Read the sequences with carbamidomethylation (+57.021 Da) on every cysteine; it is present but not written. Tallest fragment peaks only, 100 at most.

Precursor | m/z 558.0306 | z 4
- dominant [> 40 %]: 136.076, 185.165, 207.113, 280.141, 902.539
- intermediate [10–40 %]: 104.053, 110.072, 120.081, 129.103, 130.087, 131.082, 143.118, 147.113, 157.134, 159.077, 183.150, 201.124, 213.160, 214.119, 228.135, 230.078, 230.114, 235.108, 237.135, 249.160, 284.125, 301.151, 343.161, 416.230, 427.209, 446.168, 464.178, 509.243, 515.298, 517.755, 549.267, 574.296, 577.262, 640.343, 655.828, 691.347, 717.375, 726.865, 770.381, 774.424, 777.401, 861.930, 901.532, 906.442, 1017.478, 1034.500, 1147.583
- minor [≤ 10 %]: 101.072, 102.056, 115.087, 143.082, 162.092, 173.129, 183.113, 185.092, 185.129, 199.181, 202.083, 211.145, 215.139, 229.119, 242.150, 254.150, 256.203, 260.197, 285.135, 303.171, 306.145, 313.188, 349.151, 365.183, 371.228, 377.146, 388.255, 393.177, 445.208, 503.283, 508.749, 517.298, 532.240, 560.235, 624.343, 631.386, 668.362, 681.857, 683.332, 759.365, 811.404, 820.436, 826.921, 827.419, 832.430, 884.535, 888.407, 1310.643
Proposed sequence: SFNDLISAAYIQEHHDQLK (prob. 99%)
Molecular formula: C99H149N27O32; Monoisotopic mass: 2228.0862 Da; Share of listed intensity explained: 65%; Cleavages seen: 17 of 18; Order not fixed by the main ion series: S1-F2
Fragment annotation: 101.072 Imm-Q, 102.056 Imm-E, 110.072 Imm-H, 115.087 int(AA-CO), 120.081 Imm-F, 129.103 y(1)-H2O, 130.087 y(1)-NH3, 131.082 int(SA-CO), 136.076 Imm-Y, 143.082 int(AA), 147.113 y(1), 159.077 int(SA), 173.129 int(IS-CO), 183.113 int(IS-H2O), 201.124 int(IS), 202.083 int(ND-CO), 207.113 a(2), 214.119 y(5)+++, 229.119 int(DL), 230.078 int(ND), 230.114 int(SAA), 235.108 b(2), 242.150 int(IQ), 260.197 y(2), 306.145 int(AAY), 343.161 int(NDL), 349.151 b(3), 371.228 y(3)-NH3, 377.146 int(FND), 388.255 y(3), 393.177 int(SAAY), 445.208 y(7)-NH3++, 446.168 b(4)-H2O, 464.178 b(4), 503.283 y(4), 508.749 y(8)-H2O++, 509.243 y(8)-NH3++, 517.755 y(8)++, 549.267 a(5), 560.235 b(5)-NH3, 574.296 y(9)++, 577.262 b(5), 640.343 y(5), 655.828 y(10)++, 691.347 y(11)++, 726.865 y(12)++, 759.365 b(7)-H2O, 770.381 y(13)++, 777.401 y(6), 826.921 y(14)++, 827.419 y(14)++ isotope, 906.442 y(7), 1017.478 y(8)-NH3, 1034.500 y(8), 1147.583 y(9), 1310.643 y(10)

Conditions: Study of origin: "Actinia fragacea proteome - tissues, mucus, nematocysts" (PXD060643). The origin of the sample is Actinia fragacea. Experimental condition: extract: SDT buffer protein extract, trypsin digest. Peptides were produced with trypsin as the protease. Recorded with HCD fragmentation (instrument: Q Exactive HF).